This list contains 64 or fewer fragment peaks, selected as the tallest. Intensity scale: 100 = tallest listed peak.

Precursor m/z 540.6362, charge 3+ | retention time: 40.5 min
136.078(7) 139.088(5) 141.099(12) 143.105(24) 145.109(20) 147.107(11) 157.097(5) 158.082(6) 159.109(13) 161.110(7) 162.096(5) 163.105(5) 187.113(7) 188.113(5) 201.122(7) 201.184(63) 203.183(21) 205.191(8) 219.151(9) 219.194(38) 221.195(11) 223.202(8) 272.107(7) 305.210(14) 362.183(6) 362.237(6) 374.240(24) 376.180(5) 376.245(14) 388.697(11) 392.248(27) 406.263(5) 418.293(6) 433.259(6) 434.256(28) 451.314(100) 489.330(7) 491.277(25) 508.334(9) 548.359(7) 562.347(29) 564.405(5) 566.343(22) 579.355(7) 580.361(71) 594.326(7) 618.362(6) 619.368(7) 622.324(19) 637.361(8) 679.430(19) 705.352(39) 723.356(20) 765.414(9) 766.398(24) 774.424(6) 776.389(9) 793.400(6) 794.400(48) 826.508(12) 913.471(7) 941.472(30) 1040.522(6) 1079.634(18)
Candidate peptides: {"(itraq8)-EGMTAFVEK(itraq8)": "almost certain"}
Mods: an iTRAQ 8-plex tag on the N-terminus and an iTRAQ 8-plex tag on K9
Backbone bonds with an ion: 8 of 8
Protein: Enoyl-CoA hydratase, mitochondrial (ECHS1, P30084)
Protein positions: 274-282
Precursor neutral mass: 1618.887 Da
Stretches of unproven order: none
Labelled peaks: intact tag = 305.210, a1 = 406.263, b1 = 434.256, y1 = 451.314, b2 = 491.277, y2-H2O = 562.347, y2 = 580.361, a3 = 594.326, b3 = 622.324, y3 = 679.430, b4-H2O = 705.352, b4 = 723.356, b5-H2O = 776.389, b5 = 794.400, y4 = 826.508, a6 = 913.471, b6 = 941.472, b7 = 1040.522

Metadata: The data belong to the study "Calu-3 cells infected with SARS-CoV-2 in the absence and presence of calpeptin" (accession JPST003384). The sample was prepared from Homo sapiens. The sample: strain: Calu-3; material: cells. The proteins were cleaved with trypsin. Note that the instrument was TripleTOF 5600.